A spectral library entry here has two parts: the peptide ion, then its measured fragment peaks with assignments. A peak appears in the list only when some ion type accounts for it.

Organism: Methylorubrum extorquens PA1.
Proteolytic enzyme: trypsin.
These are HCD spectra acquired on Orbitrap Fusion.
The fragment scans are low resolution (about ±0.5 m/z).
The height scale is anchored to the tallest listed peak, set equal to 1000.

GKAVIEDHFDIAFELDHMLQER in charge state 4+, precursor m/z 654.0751
```text
120.29/378 Imm-F
129.13/914 b(3)(2+)
239.10/223 b(3)-H2O
357.17/243 b(7)(2+)
407.23/194 y(6)(2+)
545.25/170 y(4)
659.44/226 y(10)(2+) or y(5)-NH3
673.12/404 y(16)(3+)
676.54/219 y(5)
713.57/231 b(7) or b(13)-H2O(2+)
786.74/730 b(14)(2+) or y(19)(3+)
810.32/1000 y(20)(3+)
882.68/213 y(14)(2+)
1041.46/142 y(8)
1129.82/271 y(18)(2+)
```
Confidence: 0.99

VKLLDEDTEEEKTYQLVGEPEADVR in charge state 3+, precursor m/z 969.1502
```text
228.28/213 b(2)
274.15/429 y(2)
454.46/155 b(4)
460.49/133 y(4)
686.38/545 y(6)
687.28/121 y(6) iso1
715.55/124 b(12)(2+)
847.71/129 b(14)(2+)
867.51/237 y(15)(2+)
872.49/1000 y(8)
873.47/310 y(8) iso1
971.47/397 y(9)
1017.94/140 b(17)(2+)
1043.68/179 b(9)
1084.68/225 y(10)
1085.66/154 y(10) iso1
1104.73/127 y(19)(2+)
1169.04/110 y(20)(2+)
1226.78/205 y(21)(2+)
1283.49/374 y(22)(2+)
```
Confidence: 0.99

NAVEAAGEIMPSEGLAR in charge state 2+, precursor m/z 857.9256
```text
158.15/141 a(2) or y(1)-NH3
175.12/69 y(1)
186.14/342 b(2)
257.07/84 a(3)
285.14/233 b(3)
386.14/116 a(4)
397.34/51 b(4)-NH3
414.12/146 b(4)
416.29/119 y(4)
457.35/124 a(5)
468.22/79 b(5)-NH3
485.18/142 b(5)
539.19/122 b(6)-NH3
556.29/118 b(6)
571.34/42 y(11)-H2O(2+)
729.42/1000 y(7)
730.32/88 y(7) iso1
742.40/193 b(8)
756.42/42 y(15)-H2O(2+)
838.45/75 b(9)-NH3
855.50/159 b(9)
860.50/619 y(8)
861.35/132 y(8) iso1
973.65/297 y(9)
974.65/76 y(9) iso1
1102.55/86 y(10)
1159.61/493 y(11)
1160.65/153 y(11) iso1
1230.70/402 y(12)
1231.67/134 y(12) iso1
1301.69/183 y(13)
1302.70/75 y(13) iso1
1430.70/55 y(14)
1431.76/54 y(14) iso1
```
Confidence: 0.99

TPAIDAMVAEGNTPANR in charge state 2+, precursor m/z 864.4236
```text
171.18/146 a(2)
175.13/91 y(1)
199.21/256 b(2)
252.23/164 b(3)-H2O
270.09/611 b(3)
383.13/274 b(4)
457.28/350 y(4)
458.19/76 y(4) iso1
480.23/96 b(5)-H2O
498.30/333 b(5)
551.27/127 b(6)-H2O
558.28/119 y(5)
569.29/198 b(6)
672.32/213 y(6) or a(7)
700.33/212 b(7)
729.45/384 y(7)
730.50/123 y(7) iso1
799.57/115 b(8)
813.93/94 y(16)(2+)
855.72/271 precursor-H2O(2+)
858.49/552 y(8)
929.48/1000 y(9)
930.49/264 y(9) iso1
1028.61/499 y(10)
1029.62/218 y(10) iso1
1159.59/436 y(11)
1160.64/111 y(11) iso1
1230.58/285 y(12)
1231.62/162 y(12) iso1
1345.61/769 y(13)
1346.61/195 y(13) iso1
1458.76/82 y(14)
```
Confidence: 0.99